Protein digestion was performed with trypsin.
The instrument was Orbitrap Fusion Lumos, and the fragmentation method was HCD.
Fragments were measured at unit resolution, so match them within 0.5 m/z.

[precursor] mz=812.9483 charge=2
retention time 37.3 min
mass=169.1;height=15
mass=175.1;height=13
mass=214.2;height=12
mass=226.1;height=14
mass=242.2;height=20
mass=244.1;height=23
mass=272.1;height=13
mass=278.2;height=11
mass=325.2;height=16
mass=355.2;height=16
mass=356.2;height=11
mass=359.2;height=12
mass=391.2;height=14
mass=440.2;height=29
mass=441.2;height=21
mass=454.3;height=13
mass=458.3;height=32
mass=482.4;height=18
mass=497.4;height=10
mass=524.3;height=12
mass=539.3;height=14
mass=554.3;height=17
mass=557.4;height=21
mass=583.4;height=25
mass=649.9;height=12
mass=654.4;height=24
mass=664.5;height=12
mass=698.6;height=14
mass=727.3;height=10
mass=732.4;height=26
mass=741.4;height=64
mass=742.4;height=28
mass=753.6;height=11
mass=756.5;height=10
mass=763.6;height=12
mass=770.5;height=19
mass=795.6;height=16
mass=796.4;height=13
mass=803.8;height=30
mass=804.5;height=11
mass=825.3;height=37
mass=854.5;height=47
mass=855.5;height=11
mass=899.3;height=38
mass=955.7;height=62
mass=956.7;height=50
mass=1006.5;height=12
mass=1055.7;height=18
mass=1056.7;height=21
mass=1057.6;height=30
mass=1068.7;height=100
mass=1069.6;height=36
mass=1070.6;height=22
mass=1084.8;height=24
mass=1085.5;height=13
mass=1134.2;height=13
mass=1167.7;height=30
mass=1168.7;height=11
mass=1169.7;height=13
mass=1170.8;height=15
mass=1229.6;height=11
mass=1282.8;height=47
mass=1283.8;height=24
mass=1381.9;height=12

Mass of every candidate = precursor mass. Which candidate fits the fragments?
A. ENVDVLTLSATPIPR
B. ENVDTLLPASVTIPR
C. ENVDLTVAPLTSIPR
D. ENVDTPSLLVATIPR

ENVDVLTLSATPIPR (A). Matched b and y ions: 15 for A, 7 for B, 8 for C and 9 for D.

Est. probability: 99%
Assignments:
  175.1 y1
  226.1 b2-H2O
  244.1 b2
  272.1 y2
  325.2 b3-H2O
  440.2 b4-H2O
  458.3 b4
  482.4 y4
  539.3 b5-H2O
  557.4 b5
  583.4 y5
  654.4 y6
  741.4 y7
  742.4 y7 13C
  803.8 precursor-H2O++
  854.5 y8
  855.5 y8 13C
  955.7 y9
  1068.7 y10
  1069.6 y10 13C
  1167.7 y11
  1168.7 y11 13C
  1282.8 y12
  1283.8 y12 13C
  1381.9 y13